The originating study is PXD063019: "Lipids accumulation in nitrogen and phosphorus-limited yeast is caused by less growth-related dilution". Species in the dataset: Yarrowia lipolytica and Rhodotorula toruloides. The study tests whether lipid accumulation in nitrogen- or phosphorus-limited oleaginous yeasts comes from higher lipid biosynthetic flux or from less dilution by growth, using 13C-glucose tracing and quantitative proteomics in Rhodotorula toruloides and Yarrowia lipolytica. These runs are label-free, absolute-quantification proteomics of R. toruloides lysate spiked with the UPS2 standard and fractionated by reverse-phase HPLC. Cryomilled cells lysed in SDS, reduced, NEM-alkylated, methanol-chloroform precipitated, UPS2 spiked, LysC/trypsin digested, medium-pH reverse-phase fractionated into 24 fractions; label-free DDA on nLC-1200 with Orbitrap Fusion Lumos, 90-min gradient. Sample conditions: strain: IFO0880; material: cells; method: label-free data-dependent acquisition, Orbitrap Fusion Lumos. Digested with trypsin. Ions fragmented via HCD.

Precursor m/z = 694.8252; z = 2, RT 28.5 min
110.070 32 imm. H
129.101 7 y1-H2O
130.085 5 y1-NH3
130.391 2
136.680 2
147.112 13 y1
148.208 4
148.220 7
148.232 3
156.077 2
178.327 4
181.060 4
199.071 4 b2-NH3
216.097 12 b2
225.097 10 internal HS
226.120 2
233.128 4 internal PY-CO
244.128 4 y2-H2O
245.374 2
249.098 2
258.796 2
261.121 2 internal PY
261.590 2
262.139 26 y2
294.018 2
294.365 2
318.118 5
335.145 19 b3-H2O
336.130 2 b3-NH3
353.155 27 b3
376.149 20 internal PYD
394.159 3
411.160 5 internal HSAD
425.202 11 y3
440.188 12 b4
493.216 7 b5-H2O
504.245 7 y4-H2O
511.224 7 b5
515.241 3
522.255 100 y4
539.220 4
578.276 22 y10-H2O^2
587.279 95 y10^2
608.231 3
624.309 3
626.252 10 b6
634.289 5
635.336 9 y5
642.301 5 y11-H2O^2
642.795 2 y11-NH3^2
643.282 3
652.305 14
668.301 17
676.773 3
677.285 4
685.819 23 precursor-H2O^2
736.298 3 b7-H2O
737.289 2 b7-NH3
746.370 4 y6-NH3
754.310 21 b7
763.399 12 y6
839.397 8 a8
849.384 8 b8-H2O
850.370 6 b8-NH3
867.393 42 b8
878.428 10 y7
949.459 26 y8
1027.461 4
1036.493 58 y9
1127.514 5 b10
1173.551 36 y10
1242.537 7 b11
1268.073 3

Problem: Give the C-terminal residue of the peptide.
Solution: Lysine, symbol K.

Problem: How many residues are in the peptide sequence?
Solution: Peptide length = 12 residues.

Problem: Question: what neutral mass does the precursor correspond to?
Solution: Neutral mass = 2 × (m/z − 1.00728) = 1387.636 Da.

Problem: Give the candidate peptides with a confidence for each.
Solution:
  SQHSADQLPYDK - confident

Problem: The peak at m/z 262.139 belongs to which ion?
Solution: m/z 262.139 represents y2, namely the last 2 residues (DK), charge 1+.

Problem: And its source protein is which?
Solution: RHTO0S02e05600g1_1 (RHTO0S_02e05600g, A0A061AHT5, Rhodotorula toruloides), residues 463 to 474 (other genes whose proteins hold it: 3).

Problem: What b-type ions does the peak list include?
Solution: b2, b3, b4, b5, b6, b7, b8, b10 and b11.

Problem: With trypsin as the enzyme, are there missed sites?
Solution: No.